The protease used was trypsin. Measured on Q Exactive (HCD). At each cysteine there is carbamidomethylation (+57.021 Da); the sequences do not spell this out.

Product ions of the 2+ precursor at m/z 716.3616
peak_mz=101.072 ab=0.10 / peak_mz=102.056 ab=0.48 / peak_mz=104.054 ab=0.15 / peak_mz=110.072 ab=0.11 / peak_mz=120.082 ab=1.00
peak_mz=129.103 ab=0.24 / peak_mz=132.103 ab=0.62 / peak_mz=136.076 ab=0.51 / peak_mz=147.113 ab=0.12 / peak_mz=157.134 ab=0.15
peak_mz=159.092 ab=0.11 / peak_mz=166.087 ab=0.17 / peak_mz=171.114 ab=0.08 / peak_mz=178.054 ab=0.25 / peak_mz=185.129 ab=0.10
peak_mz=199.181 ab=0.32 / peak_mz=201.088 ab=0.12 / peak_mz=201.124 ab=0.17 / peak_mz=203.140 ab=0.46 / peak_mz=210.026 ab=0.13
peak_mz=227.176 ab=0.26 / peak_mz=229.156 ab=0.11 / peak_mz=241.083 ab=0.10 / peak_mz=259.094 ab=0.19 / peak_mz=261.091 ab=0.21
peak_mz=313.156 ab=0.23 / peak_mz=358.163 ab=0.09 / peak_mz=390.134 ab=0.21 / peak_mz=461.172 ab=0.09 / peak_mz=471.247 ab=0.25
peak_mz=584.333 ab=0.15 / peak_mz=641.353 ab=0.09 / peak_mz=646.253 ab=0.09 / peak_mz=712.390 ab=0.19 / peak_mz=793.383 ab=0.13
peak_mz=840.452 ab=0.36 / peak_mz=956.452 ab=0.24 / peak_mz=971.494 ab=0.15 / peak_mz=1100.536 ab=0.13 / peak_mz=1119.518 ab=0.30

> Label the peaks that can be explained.
m/z 132.103: y1
m/z 203.140: y2
m/z 227.176: b2
m/z 471.247: b4
m/z 584.333: b5
m/z 641.353: b6
m/z 712.390: b7
m/z 840.452: b8
m/z 971.494: b9
m/z 1100.536: b10
m/z 185.129: y2-H2O
m/z 199.181: a2
m/z 358.163: internal-LED
m/z 390.134: internal-MEE
m/z 461.172: internal-MEEA
m/z 101.072: Imm-Q
m/z 102.056: Imm-E
m/z 104.054: Imm-M

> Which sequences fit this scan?
ILEDLGAQMEEAL, near certain, 99%

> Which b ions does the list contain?
b2, b4, b5, b6, b7, b8, b9 and b10.

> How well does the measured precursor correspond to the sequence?
Taking 716.3554 as the calculated m/z, the error equals +8.6 ppm.